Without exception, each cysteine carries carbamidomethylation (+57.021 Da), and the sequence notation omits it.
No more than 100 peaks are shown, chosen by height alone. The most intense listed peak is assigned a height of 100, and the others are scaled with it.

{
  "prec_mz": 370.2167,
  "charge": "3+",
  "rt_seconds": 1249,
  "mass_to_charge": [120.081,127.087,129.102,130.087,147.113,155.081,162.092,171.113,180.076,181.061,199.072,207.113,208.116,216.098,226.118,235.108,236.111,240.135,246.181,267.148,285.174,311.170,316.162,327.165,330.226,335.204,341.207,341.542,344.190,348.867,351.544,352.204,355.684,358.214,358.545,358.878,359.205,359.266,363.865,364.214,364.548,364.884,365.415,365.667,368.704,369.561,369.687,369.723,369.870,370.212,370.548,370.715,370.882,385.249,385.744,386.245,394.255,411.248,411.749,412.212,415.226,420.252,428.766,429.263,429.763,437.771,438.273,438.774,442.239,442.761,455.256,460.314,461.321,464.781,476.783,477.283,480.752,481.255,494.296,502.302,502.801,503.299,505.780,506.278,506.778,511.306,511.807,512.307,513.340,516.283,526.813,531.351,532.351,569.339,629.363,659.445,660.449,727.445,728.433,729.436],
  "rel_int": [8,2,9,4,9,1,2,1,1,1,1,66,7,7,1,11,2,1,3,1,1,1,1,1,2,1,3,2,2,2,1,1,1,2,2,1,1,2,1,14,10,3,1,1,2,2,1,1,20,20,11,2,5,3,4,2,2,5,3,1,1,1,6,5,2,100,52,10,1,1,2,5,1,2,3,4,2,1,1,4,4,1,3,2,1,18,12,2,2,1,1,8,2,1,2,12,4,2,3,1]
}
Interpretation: SFSQKATLVK - 0.99
Formula: C50H85N13O15
Calculated monoisotopic mass: 1107.6288 Da
Precursor error: -0.5 ppm
Explained intensity: 74%
Measured neutral mass: 1107.628 Da
Residues whose order the peaks leave open: none
Assignments:
  147.113 y1
  246.181 y2
  359.266 y3
  460.314 y4
  531.351 y5
  659.445 y6
  330.226 y6²⁺
  394.255 y7²⁺
  437.771 y8²⁺
  511.306 y9²⁺
  341.207 y9³⁺
  235.108 b2
  129.102 y1-H2O
  130.087 y1-NH3
  513.340 y5-H2O
  385.249 y7-H2O²⁺
  385.744 y7-NH3²⁺
  428.766 y8-H2O²⁺
  502.302 y9-H2O²⁺
  316.162 b6-H2O²⁺
  207.113 a2
  364.214 precursor-H2O³⁺
  216.098 internal SQ
  344.190 internal SQK
  120.081 imm. F
  208.116 a2 iso1
  236.111 b2 iso1
  341.542 y9³⁺ iso1
  364.548 precursor-H2O³⁺ iso1
  364.884 precursor-H2O³⁺ iso2
  386.245 y7-NH3²⁺ iso1
  438.273 y8²⁺ iso1
  438.774 y8²⁺ iso2
  461.321 y4 iso1
  502.801 y9-H2O²⁺ iso1
  503.299 y9-H2O²⁺ iso2
  511.807 y9²⁺ iso1
  512.307 y9²⁺ iso2
  532.351 y5 iso1
  660.449 y6 iso1

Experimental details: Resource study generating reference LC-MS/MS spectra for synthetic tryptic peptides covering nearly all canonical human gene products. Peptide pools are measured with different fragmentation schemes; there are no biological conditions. Recorded for this sample: run type: standard. The data were collected using HCD fragmentation. No biological sample was used; the peptides were synthesised.